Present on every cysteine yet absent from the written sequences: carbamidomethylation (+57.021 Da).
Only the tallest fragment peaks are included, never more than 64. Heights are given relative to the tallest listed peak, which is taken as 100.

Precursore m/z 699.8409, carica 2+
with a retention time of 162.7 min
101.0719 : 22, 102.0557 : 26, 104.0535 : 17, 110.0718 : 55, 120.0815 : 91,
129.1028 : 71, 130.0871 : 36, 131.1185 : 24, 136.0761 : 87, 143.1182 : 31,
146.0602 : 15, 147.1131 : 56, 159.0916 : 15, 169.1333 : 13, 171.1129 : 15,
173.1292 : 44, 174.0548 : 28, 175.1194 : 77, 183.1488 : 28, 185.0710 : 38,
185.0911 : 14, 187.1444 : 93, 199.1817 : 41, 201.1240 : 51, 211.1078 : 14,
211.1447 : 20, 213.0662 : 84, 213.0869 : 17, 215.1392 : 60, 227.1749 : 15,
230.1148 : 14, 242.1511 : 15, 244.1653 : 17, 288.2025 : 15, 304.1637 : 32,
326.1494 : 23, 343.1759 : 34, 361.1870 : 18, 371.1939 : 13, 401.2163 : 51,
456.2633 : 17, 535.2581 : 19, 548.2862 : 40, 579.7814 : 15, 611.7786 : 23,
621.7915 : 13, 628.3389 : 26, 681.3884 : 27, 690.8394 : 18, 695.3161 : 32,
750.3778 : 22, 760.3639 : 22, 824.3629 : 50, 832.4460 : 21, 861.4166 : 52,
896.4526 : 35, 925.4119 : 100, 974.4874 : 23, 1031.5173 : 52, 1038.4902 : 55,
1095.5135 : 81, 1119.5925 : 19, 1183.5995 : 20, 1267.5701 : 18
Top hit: LW[Trp->Kynurenin]GLTEM[Oxidation]FPER (90%)
Bond coverage: 9 of 10; Species: Homo sapiens; Residues whose order the peaks leave open: L1-W2
Fragment assignments: y7 at 925.4119 | F immonium at 120.0815 | b9 at 1095.5135 | y1 at 175.1194 | y8 at 1038.4902 | y7-CH4SO at 861.4166 | y9-CH4SO at 1031.5173 | y3 at 401.2163 | y6 at 824.3629 | y4 at 548.2862 | b3-H2O at 343.1759 | y5 at 695.3161 | b2 at 304.1637 | E immonium at 102.0557 | y6-CH4SO at 760.3639 | b3 at 361.1870 | parent-H2O^2+ at 690.8394 | y10-H2O at 1267.5701 | b4-H2O at 456.2633 | M immonium at 104.0535 | W immonium at 159.0916

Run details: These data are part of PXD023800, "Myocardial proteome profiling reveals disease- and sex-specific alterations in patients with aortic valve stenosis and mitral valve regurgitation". Biological source: Homo sapiens. The sample: run type: pooled QC; method: Q Exactive HF-X, label-free data-dependent acquisition, unfractionated. For digestion, trypsin was used. Fragmentation type: HCD.